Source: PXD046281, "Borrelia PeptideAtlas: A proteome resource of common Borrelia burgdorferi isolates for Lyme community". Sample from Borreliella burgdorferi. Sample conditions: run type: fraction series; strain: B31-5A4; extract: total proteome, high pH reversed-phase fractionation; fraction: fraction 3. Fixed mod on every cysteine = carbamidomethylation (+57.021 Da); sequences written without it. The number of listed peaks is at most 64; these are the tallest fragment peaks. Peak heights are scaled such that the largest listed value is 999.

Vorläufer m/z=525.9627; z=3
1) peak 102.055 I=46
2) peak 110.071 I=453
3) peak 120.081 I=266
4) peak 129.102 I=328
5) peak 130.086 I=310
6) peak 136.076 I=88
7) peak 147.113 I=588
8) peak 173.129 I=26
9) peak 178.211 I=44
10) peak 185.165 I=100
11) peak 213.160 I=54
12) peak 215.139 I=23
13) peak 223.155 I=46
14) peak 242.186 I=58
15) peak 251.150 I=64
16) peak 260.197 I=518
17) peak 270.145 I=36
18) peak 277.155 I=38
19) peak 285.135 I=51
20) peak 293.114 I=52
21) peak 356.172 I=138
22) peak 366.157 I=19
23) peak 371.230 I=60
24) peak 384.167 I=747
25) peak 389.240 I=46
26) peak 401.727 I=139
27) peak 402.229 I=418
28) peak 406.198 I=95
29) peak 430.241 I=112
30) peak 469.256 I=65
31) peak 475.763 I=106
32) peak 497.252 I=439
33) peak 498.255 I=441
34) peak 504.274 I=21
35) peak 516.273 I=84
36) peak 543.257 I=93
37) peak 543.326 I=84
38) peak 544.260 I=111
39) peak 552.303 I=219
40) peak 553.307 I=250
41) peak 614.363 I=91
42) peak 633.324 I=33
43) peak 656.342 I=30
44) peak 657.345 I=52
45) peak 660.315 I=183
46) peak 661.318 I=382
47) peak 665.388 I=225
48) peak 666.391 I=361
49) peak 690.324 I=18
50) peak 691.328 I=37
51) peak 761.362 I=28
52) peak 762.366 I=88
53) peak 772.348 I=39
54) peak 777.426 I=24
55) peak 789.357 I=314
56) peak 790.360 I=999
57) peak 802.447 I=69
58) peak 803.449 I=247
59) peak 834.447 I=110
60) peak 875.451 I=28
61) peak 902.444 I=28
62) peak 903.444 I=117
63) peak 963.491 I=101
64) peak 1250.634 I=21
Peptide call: [+42.0106]-NLLN[+0.9840]YLEKN[+0.9840]IGLK
Confidence: 75%
Alternative assignments: [+42.0106]-N[+0.9840]LLNYLEKN[+0.9840]IGLK (10%)
The peaks do not settle the modification site.
Measured neutral mass: 1574.866 Da
Fragment ions for the first candidate:
y1	147.113
y2	260.197
b4	498.255
b5	661.318
y1-H2O	129.102
y1-NH3	130.086
b7	903.444
YLE internal	406.198
imm. Y	136.076
b8^2+	516.273
LEK internal	371.230
y2-H2O	242.186
imm. E	102.055
b2	270.145
a5	633.324
a7	875.451